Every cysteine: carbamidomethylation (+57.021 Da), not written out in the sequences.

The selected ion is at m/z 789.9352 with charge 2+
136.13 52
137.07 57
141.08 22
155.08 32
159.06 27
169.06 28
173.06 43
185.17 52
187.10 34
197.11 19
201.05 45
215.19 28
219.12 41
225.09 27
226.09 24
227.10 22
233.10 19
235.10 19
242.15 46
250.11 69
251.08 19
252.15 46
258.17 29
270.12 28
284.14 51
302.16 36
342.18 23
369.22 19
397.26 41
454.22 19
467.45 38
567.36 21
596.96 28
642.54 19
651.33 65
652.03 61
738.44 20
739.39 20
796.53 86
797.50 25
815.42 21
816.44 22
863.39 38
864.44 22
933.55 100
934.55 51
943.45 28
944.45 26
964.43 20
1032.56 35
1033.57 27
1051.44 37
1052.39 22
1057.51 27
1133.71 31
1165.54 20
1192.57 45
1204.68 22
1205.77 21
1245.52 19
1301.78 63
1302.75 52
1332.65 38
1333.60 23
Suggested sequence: NYPATVHGALLSGLR(+10.01)
Reliability: 0.99
Bond coverage: 7 of 14; Taxon: Homo sapiens
Fragment assignments: {"y1": 185.17, "y8": 796.53, "y9": 933.55, "y9^2+": 467.45, "y10": 1032.56, "y11": 1133.71, "y11^2+": 567.36, "y12": 1204.68, "y13": 1301.78, "y13-H2O^2+": 642.54, "a2": 250.11, "immonium Y": 136.13, "y8 isotope": 797.50, "y9 isotope": 934.55, "y10 isotope": 1033.57, "y13 isotope": 1302.75}

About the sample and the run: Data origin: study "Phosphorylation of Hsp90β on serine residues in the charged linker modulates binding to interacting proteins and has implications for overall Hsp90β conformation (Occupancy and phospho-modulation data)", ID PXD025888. Organism(s): Homo sapiens. The experiment used Orbitrap Fusion as its mass spectrometer. Fragment masses are of low resolution, good to about 0.5 m/z.